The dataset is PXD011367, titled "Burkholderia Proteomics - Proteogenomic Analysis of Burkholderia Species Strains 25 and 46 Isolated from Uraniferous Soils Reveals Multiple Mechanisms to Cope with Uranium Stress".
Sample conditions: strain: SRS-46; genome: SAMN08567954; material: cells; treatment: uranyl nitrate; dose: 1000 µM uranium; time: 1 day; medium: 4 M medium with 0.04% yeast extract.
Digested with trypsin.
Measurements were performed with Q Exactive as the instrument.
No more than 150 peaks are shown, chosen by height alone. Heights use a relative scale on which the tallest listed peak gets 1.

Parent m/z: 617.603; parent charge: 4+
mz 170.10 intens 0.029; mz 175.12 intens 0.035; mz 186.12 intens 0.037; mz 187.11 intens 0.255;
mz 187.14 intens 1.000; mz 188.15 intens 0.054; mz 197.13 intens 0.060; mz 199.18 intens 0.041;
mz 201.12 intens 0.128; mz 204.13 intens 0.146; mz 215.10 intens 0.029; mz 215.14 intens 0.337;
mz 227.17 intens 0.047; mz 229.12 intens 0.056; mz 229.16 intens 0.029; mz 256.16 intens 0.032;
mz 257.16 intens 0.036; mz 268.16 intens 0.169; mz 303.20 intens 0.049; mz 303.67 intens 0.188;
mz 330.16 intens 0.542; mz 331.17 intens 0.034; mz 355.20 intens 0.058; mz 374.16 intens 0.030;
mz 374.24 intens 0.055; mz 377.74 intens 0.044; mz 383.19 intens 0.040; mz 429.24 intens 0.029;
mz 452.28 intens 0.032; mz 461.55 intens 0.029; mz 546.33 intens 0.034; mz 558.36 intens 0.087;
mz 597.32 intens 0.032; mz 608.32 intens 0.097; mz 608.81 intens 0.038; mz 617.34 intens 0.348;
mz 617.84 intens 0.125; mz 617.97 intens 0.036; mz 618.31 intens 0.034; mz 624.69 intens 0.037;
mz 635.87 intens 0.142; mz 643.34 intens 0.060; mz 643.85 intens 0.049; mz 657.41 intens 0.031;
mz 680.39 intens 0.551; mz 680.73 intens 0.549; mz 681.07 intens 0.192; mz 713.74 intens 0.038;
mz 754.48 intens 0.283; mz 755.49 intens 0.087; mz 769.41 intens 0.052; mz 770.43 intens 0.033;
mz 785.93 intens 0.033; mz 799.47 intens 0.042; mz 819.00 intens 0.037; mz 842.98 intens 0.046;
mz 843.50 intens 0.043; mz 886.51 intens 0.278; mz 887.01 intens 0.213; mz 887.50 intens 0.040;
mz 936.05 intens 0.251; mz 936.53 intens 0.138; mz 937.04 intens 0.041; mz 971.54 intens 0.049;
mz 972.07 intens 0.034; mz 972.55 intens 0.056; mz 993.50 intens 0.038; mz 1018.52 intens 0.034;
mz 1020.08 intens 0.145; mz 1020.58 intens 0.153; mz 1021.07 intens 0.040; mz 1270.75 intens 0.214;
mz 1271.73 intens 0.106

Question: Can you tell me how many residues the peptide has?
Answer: Peptide length = 25 residues.

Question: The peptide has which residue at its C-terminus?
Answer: That is lysine (K).

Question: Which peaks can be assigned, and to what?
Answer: 204.13 y2, 303.20 y3, 374.24 y4, 558.36 y6, 754.48 y8, 377.74 y8++, 1270.75 y13, 635.87 y13++, 799.47 y16++, 842.98 y17++, 886.51 y18++, 936.05 y19++, 971.54 y20++, 1020.08 y21++, 680.39 y21+++, 215.14 b2, 330.16 b3, 429.24 b4, 597.32 b6, 186.12 y2-H2O, 187.11 y2-NH3, 197.13 b2-H2O, 187.14 a2, 201.12 internal LD-CO, 215.10 internal DV, 229.12 internal LD, 256.16 internal AIA, 257.16 internal QK, 268.16 internal VPA, 355.20 internal PAVS, 374.16 internal SSAQ, 383.19 internal DVPA, 452.28 internal PVAIA, 188.15 a2 isotope, 331.17 b3 isotope, 680.73 y21+++ isotope, 755.49 y8 isotope, 887.01 y18++ isotope, 1020.58 y21++ isotope, 1021.07 y21++ 2nd isotope

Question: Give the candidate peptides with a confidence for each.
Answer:
#1 TLDVPAVSSAQKPYAGKPVAIAVGK (very high, 99%)

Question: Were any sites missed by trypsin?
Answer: The peptide contains none.